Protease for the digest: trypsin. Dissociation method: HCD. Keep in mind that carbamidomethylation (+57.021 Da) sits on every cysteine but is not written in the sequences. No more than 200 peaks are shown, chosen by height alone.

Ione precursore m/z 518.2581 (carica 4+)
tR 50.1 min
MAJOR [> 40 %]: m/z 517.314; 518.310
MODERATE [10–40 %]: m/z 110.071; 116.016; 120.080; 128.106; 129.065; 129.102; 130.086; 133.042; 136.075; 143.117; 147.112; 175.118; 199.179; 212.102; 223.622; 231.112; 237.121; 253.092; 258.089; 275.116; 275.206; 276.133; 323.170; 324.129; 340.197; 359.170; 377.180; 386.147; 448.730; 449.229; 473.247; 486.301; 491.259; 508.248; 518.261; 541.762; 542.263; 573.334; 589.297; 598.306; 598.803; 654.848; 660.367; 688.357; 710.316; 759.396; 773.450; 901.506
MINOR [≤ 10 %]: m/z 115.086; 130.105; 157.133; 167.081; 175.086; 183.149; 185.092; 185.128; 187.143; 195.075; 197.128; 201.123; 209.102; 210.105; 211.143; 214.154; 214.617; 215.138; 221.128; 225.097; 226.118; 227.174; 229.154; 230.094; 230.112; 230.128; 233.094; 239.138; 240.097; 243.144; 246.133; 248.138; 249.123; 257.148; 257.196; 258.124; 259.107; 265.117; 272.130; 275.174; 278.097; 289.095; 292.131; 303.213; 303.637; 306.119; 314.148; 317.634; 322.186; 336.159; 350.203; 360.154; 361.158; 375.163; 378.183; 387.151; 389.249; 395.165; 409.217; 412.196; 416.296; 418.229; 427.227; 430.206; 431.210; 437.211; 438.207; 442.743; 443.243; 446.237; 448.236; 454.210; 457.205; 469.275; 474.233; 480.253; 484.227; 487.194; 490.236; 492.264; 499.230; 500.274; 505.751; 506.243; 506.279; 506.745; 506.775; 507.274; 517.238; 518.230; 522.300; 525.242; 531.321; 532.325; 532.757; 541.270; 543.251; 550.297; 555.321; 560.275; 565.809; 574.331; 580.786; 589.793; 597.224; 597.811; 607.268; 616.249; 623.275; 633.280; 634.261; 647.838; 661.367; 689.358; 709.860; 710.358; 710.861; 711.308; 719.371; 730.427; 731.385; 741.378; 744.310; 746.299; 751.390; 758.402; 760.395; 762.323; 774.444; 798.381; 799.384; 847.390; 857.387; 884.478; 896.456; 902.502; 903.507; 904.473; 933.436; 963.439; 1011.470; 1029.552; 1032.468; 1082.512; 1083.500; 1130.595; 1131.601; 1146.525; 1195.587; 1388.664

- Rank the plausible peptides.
  QFTPCQLLADHAN(deam)SPNKK
Probability correct: 99%
Other candidates: none in contention

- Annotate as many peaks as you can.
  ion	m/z
Imm-H	110.071
Imm-F	120.080
y1-H2O	129.102
y1-NH3	130.086
y1-H2O iso1	130.105
Imm-C(cam)	133.042
y1	147.112
a2	248.138
y2-H2O	257.196
b2-H2O	258.124
b2-NH3	259.107
y2	275.206
b2	276.133
int ADH	324.129
int PNK	340.197
b3-H2O	359.170
b3-NH3	360.154
b3-NH3 iso1	361.158
b3	377.180
b3 iso1	378.183
int PCQ	386.147
int PCQ iso1	387.151
y3	389.249
int ADHA	395.165
int SPNK	427.227
int LADH	437.211
a4	446.237
y8²⁺	448.730
y8²⁺ iso1	449.229
b4-NH3	457.205
y4-NH3	469.275
b4	474.233
y4	486.301
int TPCQ	487.194
int PCQL	499.230
y9²⁺	506.243
y9²⁺ iso1	506.745
y10-H2O²⁺	532.757
y10²⁺	541.762
y10²⁺ iso1	542.263
y5-H2O	555.321
y5	573.334
y11-H2O²⁺	589.297
y11-H2O²⁺ iso1	589.793
y11²⁺	598.306
y11²⁺ iso1	598.803
b5-H2O	616.249
b5	634.261
y12²⁺	654.848
y6	688.357
y6 iso1	689.358
y13-NH3²⁺	710.358
y13-NH3²⁺ iso1	710.861
y7-H2O	741.378
b6-H2O	744.310
y7	759.396
y7 iso1	760.395
b6	762.323
b7-H2O	857.387
y8	896.456
y10	1082.512

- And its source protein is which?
  Trifunctional enzyme subunit alpha, mitochondrial (HADHA, P40939), residues 743 to 760.

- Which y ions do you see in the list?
  y1, y2, y3, y4, y5, y6, y7, y8, y9, y10, y11 and y12.

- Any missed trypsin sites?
  1, located after K17.